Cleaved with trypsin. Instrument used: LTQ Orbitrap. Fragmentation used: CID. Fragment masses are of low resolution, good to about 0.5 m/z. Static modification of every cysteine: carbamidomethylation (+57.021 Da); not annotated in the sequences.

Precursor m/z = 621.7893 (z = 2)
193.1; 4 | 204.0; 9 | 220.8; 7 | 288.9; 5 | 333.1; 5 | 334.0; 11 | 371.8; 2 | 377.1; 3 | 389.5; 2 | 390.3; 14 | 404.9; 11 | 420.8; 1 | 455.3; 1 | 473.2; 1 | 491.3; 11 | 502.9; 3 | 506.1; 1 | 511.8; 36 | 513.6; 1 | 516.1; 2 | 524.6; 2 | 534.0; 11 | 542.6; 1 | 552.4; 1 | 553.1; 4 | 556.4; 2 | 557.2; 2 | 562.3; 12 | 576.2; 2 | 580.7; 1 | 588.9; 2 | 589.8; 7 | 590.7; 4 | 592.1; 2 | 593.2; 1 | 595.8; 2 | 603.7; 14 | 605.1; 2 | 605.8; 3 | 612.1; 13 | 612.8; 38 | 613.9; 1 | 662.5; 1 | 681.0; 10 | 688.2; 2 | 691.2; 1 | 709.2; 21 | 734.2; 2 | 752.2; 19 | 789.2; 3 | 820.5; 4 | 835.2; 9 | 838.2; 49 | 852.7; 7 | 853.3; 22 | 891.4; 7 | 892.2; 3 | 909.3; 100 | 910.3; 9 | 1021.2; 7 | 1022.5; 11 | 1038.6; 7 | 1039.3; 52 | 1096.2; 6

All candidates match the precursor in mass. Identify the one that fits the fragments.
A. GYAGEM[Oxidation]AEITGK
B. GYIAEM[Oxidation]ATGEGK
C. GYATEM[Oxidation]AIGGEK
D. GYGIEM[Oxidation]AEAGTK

B; GYIAEM[Oxidation]ATGEGK.

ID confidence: secure
Assignments: y9 909.3, b10 1039.3, y8 838.2, prec-H2O 2+ 612.8, y10 2+ 511.8, b8 853.3, y7 709.2, b7 752.2, y4 390.3, y6 562.3, b5 534.0, y10 1022.5, b4 404.9, b3 334.0, y5 491.3, b6 681.0, b8-H2O 835.2, y2 204.0, b10-H2O 1021.2, y9-H2O 891.4, b2 220.8, b11 1096.2, y3 333.1, a2 193.1, a4 377.1, b7-H2O 734.2